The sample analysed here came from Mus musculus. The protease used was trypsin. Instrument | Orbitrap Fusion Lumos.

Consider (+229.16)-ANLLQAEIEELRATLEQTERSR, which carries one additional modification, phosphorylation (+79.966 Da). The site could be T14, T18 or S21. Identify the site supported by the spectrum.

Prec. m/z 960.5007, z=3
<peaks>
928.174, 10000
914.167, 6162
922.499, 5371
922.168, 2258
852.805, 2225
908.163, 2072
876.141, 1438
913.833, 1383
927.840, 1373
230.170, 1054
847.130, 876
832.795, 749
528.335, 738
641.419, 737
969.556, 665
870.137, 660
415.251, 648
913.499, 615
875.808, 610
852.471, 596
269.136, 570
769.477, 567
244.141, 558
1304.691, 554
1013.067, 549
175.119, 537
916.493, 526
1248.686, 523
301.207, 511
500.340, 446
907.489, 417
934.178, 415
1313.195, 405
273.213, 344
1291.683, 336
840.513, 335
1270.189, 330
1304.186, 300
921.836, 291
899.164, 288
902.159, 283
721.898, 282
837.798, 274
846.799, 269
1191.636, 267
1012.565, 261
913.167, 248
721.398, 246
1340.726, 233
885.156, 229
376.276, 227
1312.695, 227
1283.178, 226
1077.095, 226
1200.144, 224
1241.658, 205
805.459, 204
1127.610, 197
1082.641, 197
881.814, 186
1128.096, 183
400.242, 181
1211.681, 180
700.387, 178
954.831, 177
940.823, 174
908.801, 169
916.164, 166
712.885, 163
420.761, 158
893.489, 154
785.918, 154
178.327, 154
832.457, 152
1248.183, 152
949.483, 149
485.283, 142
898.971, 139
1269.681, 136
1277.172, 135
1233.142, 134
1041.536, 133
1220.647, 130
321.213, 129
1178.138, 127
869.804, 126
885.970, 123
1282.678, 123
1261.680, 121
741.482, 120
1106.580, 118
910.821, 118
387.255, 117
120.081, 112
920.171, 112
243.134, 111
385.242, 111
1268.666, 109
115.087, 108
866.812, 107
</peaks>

Looking at b19²⁺ at 1191.636 and b20²⁺ at 1269.681, the match is with S21, not with T18. Evidence: b16²⁺ at 1012.565, b19²⁺ at 1191.636 and b20²⁺ at 1269.681. Fits S21. Does not fit T14. The site is S21: (+229.16)-ANLLQAEIEELRATLEQTERS(+79.97)R.

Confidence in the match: 0.98
Fragment assignments:
927.84	prec-H3PO4³⁺
230.17	tag ion
528.34	b3
641.42	b4
969.56	b7
415.25	b2
769.48	b5
244.14	y2-H3PO4
1013.07	b16²⁺ isotope
175.12	y1
301.21	b1
500.34	a3
273.21	a1
840.51	b6
1270.19	b20²⁺ isotope
721.90	y12-H3PO4²⁺ isotope
1191.64	b19²⁺
1012.57	b16²⁺
721.40	y12-H3PO4²⁺
1340.73	b10
805.46	b12²⁺
1082.64	b8
400.24	y3-H3PO4
1211.68	b9
954.83	prec-NH3³⁺
785.92	y13-H3PO4²⁺
832.46	b13-NH3²⁺
1269.68	b20²⁺
741.48	a5
387.26	a2